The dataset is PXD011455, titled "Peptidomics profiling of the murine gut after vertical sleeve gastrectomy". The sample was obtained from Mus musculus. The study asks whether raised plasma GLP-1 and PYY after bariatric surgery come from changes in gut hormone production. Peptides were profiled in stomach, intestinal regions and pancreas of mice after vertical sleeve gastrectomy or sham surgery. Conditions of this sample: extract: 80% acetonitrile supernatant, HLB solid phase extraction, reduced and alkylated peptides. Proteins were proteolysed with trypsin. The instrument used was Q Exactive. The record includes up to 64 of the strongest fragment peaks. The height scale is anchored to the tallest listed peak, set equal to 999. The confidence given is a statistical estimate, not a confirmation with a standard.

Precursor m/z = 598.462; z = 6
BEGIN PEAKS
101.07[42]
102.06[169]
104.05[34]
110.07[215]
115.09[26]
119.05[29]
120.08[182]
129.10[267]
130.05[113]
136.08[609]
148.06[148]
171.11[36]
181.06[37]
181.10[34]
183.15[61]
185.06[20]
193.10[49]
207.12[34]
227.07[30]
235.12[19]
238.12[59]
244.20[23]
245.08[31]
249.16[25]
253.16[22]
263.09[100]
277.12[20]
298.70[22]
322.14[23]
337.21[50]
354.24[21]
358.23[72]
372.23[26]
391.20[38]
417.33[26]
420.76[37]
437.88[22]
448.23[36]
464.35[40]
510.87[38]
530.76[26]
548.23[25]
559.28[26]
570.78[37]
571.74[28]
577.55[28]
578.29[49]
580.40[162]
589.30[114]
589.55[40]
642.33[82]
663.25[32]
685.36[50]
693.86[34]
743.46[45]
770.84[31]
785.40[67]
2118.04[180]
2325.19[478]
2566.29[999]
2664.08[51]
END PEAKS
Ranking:
  IRTKPFPWGDGNHTLFHNPHVNPLPTGYEDE, 0.60
  anything else, 0.40
Interpreted peaks:
- 148.06: y1
- 263.09: y2
- 298.70: b5^2
- 743.46: b6
- 372.23: b6^2
- 420.76: b7^2
- 685.36: b12^2
- 2566.29: b22
- 130.05: y1-18
- 245.08: y2-18
- 253.16: b2-17
- 207.12: PH-28 internal
- 235.12: PH internal
- 448.23: NPHV internal
- 102.06: immonium E
- 110.07: immonium H
- 120.08: immonium F
- 136.08: immonium Y